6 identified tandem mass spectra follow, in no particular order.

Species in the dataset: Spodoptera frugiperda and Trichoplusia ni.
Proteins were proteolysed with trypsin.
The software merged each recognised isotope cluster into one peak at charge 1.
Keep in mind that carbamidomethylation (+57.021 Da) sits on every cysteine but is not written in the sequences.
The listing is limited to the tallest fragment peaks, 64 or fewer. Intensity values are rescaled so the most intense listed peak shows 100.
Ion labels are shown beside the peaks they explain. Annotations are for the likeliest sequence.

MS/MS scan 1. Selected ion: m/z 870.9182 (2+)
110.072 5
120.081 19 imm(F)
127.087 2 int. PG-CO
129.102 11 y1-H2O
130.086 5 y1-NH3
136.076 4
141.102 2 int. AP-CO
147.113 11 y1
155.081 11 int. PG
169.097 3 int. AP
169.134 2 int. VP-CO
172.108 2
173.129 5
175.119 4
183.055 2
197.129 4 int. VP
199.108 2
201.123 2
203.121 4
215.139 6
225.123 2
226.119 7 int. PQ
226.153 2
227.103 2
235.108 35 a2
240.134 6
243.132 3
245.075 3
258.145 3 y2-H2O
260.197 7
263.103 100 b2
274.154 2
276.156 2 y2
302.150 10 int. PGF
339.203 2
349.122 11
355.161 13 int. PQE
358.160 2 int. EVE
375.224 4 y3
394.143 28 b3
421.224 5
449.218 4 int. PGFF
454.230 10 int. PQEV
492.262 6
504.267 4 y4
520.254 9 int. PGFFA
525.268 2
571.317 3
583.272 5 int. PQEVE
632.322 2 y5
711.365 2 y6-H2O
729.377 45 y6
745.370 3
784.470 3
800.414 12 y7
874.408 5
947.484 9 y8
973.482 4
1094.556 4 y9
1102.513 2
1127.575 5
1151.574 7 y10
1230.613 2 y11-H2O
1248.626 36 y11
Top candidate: DFMVPGFFAPQEVEK (0.99)
Molecular formula: C82H117N17O23S
Share of listed intensity explained: 79%
Precursor neutral mass: 1739.822 Da

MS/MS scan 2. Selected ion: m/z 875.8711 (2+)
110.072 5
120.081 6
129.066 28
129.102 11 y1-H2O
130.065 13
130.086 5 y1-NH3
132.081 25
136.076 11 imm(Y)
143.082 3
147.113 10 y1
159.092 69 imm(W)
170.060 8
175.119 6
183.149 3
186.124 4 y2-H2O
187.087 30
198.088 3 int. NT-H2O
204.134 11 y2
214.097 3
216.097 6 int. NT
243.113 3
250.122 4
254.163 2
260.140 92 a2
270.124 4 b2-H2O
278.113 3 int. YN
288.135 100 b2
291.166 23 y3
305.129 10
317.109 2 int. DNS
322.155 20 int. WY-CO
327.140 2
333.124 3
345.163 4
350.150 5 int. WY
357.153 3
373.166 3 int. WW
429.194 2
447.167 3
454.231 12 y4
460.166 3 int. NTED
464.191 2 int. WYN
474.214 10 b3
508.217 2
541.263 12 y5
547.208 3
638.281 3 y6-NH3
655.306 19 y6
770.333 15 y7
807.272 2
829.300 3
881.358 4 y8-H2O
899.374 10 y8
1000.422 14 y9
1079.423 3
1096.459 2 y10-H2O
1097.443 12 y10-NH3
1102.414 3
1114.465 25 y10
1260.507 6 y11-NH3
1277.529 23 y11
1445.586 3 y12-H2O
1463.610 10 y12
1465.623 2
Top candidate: TWWYNTEDNSYSGK (0.99)
Molecular formula: C79H103N19O27
Share of listed intensity explained: 75%
Precursor neutral mass: 1749.728 Da

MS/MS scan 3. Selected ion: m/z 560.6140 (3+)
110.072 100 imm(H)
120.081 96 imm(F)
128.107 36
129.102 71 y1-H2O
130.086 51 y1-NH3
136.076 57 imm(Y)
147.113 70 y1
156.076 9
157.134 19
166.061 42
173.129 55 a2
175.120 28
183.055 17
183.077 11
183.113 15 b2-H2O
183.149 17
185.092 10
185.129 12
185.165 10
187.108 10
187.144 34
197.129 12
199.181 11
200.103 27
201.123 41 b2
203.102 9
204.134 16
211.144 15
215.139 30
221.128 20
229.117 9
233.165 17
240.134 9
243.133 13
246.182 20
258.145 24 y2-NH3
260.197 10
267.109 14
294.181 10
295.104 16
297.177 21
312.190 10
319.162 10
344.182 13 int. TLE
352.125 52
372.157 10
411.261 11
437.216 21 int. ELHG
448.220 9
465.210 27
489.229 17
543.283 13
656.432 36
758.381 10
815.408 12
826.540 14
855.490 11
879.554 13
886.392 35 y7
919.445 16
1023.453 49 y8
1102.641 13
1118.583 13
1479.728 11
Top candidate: VTTLELHGYDEFQK (0.90)
Molecular formula: C76H114N18O25
Share of listed intensity explained: 45%
Precursor neutral mass: 1678.820 Da

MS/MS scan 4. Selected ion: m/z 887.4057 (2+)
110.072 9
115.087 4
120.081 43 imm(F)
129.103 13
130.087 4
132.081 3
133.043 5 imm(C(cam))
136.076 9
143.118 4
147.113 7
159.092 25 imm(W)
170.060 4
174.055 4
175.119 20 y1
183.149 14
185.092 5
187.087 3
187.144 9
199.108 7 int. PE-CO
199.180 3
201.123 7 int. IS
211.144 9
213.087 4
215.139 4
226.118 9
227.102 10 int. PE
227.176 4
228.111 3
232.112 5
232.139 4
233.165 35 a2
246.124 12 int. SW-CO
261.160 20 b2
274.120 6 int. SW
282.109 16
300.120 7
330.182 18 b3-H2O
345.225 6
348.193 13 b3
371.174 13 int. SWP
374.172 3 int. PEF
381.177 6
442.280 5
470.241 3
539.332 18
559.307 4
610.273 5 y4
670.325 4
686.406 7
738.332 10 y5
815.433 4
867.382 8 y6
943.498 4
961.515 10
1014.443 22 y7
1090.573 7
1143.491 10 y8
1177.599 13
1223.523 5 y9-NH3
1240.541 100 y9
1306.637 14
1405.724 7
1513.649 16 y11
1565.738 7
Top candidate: FISWPEFEQCQFR (0.99)
Molecular formula: C83H112N20O22S
Share of listed intensity explained: 60%
Precursor neutral mass: 1772.797 Da

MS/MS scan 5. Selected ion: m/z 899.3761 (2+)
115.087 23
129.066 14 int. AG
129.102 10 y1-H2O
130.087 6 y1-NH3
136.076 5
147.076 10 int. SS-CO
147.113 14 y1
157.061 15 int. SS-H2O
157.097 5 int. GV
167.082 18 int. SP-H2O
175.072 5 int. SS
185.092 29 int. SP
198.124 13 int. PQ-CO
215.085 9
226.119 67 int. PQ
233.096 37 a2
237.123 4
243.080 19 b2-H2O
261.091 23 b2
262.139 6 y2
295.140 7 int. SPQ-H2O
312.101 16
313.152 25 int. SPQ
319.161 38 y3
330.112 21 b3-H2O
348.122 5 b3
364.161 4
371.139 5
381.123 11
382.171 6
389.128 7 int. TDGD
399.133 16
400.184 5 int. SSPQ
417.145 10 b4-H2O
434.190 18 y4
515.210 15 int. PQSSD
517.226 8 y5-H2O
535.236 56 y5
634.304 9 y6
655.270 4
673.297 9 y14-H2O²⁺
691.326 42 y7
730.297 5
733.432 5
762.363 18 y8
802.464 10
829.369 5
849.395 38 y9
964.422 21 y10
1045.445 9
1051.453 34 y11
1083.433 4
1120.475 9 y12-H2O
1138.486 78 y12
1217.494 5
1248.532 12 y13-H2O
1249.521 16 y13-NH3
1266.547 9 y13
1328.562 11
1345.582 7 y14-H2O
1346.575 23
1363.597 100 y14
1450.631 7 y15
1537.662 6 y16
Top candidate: EMSSPQSSDSAGVTDGDK (0.99)
Molecular formula: C69H112N20O34S
Share of listed intensity explained: 84%
Precursor neutral mass: 1796.738 Da

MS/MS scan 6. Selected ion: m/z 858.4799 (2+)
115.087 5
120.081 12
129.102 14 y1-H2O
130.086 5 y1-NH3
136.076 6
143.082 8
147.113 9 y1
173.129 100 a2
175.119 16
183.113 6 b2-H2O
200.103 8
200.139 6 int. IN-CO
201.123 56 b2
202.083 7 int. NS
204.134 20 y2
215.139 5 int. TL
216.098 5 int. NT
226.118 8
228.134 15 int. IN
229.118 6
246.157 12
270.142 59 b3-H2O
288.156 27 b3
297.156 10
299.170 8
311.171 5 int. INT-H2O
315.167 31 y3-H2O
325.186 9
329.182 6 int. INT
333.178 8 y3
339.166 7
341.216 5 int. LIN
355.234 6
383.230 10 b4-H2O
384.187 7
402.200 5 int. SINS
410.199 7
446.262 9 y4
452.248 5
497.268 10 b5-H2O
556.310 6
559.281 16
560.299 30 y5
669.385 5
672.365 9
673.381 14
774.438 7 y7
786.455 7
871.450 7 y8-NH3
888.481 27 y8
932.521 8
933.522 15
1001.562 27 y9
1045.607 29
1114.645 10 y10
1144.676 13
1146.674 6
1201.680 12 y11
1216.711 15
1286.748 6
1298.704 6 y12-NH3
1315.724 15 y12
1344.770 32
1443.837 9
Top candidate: TVSINSLINTLNLEGK (0.99)
Molecular formula: C74H130N20O26
Share of listed intensity explained: 63%
Precursor neutral mass: 1714.945 Da